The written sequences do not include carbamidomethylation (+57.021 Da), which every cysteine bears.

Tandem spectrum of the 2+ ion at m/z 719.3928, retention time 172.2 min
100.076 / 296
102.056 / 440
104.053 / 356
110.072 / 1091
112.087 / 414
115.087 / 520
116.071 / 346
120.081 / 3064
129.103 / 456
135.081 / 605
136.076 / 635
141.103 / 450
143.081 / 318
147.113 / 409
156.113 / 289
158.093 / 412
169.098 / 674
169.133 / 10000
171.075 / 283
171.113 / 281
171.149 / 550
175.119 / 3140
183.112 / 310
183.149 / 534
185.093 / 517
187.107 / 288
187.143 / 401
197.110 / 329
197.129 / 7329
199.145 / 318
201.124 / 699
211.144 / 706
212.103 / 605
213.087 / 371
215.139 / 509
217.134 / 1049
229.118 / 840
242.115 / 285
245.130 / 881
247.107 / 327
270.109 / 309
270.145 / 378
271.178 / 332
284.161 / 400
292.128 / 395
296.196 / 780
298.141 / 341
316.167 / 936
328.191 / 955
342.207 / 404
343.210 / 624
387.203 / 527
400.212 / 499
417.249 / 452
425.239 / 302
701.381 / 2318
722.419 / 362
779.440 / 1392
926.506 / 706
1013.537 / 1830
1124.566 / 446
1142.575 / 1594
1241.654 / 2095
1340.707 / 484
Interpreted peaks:
imm E 102.056
imm R-NH3 112.087
imm F 120.081
y1-NH3 158.093
internal SV-H2O 169.098
a2 169.133
internal VV-CO 171.149
y1 175.119
internal SV 187.107
b2 197.129
internal VV 199.145
internal VE-CO 201.124
internal VE 229.118
y2-NH3 271.178
internal SFG 292.128
b3 296.196
b4 425.239
y6 722.419
y7 779.440
y8 926.506
y9 1013.537
y10-H2O 1124.566
y10 1142.575
y11 1241.654
y12 1340.707
Candidate: PVVESFGFTSVLR
Confidence: 0.99
Modifications: none
Elemental formula: C67H104N16O19
Error: +3.3 ppm
Share of listed intensity explained: 65%
Bond coverage: 8 of 12
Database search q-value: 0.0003
From protein: Elongation factor Tu, chloroplastic (CHLRE_12g516200v5, A8JHX9)
Precursor neutral mass: 1436.771 Da
Residues the ladder does not order: F8-L12

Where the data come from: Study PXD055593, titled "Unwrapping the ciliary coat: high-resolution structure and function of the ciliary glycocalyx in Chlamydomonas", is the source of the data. Sample species: Chlamydomonas reinhardtii. Conditions of this sample: strain: M32; genotype: wild type; material: isolated cilia. The enzyme used for digestion was trypsin. Mass spectrometer Q Exactive HF, fragmentation HCD.